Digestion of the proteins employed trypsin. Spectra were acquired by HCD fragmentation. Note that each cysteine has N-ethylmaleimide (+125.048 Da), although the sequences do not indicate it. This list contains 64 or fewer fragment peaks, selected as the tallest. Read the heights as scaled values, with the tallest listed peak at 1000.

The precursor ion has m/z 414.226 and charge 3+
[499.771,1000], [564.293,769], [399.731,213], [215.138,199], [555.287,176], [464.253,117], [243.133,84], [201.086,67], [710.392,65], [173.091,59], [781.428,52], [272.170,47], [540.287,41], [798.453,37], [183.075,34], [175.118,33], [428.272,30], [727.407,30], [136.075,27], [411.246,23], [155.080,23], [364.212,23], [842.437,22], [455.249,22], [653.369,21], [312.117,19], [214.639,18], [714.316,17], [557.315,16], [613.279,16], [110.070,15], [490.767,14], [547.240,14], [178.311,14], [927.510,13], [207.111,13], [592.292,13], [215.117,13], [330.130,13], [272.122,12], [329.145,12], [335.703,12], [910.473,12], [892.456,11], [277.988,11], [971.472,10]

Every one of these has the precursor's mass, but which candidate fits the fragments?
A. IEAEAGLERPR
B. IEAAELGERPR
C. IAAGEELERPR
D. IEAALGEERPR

Final answer: A, IEAEAGLERPR.

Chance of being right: 0.99
Fragment assignments: 173.091 int EA-28 | 175.118 y1 | 183.075 int EA-18 | 201.086 int EA | 214.639 y3(2+) | 215.138 a2 | 243.133 b2 | 272.122 int AEA | 272.170 y2 | 312.117 int EAE-18 | 329.145 int AEAG | 330.130 int EAE | 335.703 y5(2+) | 364.212 y6(2+) | 399.731 y7(2+) | 411.246 y3-17 | 428.272 y3 | 455.249 y8-18(2+) | 464.253 y8(2+) | 490.767 y9-18(2+) | 499.771 y9(2+) | 540.287 y4-17 | 555.287 y10-18(2+) | 557.315 y4 | 564.293 y10(2+) | 653.369 y5-17 | 710.392 y6-17 | 727.407 y6 | 781.428 y7-17 | 798.453 y7 | 910.473 y8-17 | 927.510 y8